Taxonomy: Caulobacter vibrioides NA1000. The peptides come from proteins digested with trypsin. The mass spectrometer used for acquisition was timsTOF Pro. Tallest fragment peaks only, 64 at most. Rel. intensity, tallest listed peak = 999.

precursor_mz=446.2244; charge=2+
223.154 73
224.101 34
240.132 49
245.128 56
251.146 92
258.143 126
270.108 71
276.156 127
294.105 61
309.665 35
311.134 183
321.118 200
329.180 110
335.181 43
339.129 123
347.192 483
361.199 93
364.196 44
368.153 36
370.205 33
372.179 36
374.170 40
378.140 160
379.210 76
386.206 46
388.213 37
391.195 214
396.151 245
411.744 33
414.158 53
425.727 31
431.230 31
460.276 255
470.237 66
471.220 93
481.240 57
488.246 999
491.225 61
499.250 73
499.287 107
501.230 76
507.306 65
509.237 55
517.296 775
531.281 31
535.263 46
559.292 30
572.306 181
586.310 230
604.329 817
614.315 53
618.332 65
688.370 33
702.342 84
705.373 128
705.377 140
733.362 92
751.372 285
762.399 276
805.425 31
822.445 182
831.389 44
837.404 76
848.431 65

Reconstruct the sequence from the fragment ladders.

Converting the precursor at m/z 446.2244 (2+) to neutral mass gives 890.434 Da.

y ladder from the C-terminus, baseline water + proton = 19.018:
y2 276.156: +257.138 = a gap (could be E + K, or R + T, in either order)
y3 347.192: +71.036 = A
y4 460.276: +113.084 = L/I
y5 517.296: +57.020 = G
y6 604.329: +87.033 = S
y7 705.377: +101.048 = T
y8 762.399: +57.022 = G
Taking the last y ion from MH+ leaves 129.04 = E

That gives EGTSGLA{257.138}; these steps do not settle the rest. Read L as L or I.

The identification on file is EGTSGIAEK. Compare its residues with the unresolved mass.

The gap of 257.138 is EK, calculated 257.138.
Calculated mass 890.435 Da; observed 890.434 Da.

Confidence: near certain
Annotated peaks: {"276.156": "y2 +EK", "347.192": "y3 +A", "460.276": "y4 +I", "517.296": "y5 +G", "604.329": "y6 +S", "705.377": "y7 +T", "762.399": "y8 +G", "258.143": "y2-H2O", "329.180": "y3-H2O", "499.287": "y5-H2O", "270.108": "b3-H2O", "414.158": "b5-H2O"}
Likely interfering peptide: HIQKEDVPSER, 3+, precursor 446.57. Ions: b3 379.210, y3 391.195, y4 488.246, b4 507.306, y6 702.342, b6 751.372, y7 831.389